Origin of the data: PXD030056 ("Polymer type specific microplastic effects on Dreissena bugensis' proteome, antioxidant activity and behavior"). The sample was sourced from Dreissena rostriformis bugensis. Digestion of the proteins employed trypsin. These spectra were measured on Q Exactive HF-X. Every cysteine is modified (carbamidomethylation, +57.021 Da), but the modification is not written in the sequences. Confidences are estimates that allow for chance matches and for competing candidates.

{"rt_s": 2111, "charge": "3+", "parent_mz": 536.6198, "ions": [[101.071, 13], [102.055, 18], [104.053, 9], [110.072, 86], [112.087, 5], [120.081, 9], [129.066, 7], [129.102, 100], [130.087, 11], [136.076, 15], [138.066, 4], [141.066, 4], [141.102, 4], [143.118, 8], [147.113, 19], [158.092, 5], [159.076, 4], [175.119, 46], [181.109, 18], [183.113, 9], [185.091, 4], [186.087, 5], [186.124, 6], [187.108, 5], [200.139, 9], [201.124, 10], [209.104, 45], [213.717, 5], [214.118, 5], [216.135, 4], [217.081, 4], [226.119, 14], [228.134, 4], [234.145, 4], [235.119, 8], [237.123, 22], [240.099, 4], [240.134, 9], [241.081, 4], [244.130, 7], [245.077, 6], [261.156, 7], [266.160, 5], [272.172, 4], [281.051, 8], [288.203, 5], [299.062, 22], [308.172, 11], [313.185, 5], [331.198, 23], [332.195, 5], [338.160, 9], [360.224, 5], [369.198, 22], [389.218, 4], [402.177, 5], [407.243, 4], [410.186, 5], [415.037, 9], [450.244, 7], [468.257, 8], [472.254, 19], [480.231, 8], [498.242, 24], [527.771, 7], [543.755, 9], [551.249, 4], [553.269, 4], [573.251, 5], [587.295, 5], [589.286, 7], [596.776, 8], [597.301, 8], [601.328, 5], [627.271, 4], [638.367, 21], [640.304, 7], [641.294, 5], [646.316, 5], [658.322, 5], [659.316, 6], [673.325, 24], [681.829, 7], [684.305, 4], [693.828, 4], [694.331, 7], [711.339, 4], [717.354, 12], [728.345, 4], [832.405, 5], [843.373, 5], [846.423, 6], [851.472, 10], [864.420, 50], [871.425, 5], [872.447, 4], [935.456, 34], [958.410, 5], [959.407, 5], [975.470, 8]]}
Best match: EKANGASVNVGIHPSK
Match confidence: 0.99
Modified residues: none; Theoretical neutral mass: 1606.8427 Da; Precursor mass error: -3.2 ppm; Cleavages seen: 8 of 15; Residues whose order the peaks leave open: E1-S7, G11-I12
Assignments: y(1) (147.113); y(2) (234.145); y(3) (331.198); y(4) (468.257); y(6) (638.367); y(8) (851.472); b(7) (658.322); b(9) (871.425); y(1)-H2O (129.102); y(1)-NH3 (130.087); y(2)-H2O (216.135); y(3)-H2O (313.185); y(4)-H2O (450.244); y(4)-NH3^2 (226.119); b(2)-H2O (240.134); b(6)-H2O (553.269); b(7)-H2O (640.304); b(7)-NH3 (641.294); a(1) (102.055); internal GIH (308.172); internal VGIH (407.243); immonium H (110.072)